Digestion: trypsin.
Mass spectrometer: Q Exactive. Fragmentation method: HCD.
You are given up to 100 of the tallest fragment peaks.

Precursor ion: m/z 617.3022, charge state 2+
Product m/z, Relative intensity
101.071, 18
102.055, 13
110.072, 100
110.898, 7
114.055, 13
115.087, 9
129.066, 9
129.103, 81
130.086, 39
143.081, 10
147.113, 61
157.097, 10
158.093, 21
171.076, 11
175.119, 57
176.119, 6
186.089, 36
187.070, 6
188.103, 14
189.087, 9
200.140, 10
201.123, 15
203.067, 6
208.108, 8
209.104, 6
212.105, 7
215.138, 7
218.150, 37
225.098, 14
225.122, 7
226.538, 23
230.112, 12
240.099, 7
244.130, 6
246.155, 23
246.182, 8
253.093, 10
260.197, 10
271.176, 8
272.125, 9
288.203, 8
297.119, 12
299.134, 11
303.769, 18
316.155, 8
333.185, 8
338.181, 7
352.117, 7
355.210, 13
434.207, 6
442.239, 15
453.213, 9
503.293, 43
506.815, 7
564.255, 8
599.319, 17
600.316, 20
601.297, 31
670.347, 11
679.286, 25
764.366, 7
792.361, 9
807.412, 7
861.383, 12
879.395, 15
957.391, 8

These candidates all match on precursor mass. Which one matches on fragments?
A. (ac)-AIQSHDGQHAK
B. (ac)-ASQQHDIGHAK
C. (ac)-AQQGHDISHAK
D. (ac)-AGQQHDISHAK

The answer is (ac)-AGQQHDISHAK, option D.

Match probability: 99%
Fragment ions:
* 110.072 = immonium H
* 129.103 = y1-H2O
* 147.113 = y1
* 130.086 = y1-NH3
* 218.150 = y2
* 679.286 = b6
* 101.071 = immonium Q
* 201.123 = y2-NH3
* 442.239 = y4
* 879.395 = b8
* 355.210 = y3
* 114.055 = b1
* 861.383 = b8-H2O
* 670.347 = y6
* 171.076 = b2
* 299.134 = b3
* 200.140 = y2-H2O
* 143.081 = a2
* 453.213 = int. HDIS
* 792.361 = b7
* 564.255 = b5
* 764.366 = a7
* 807.412 = y7
* 338.181 = y3-NH3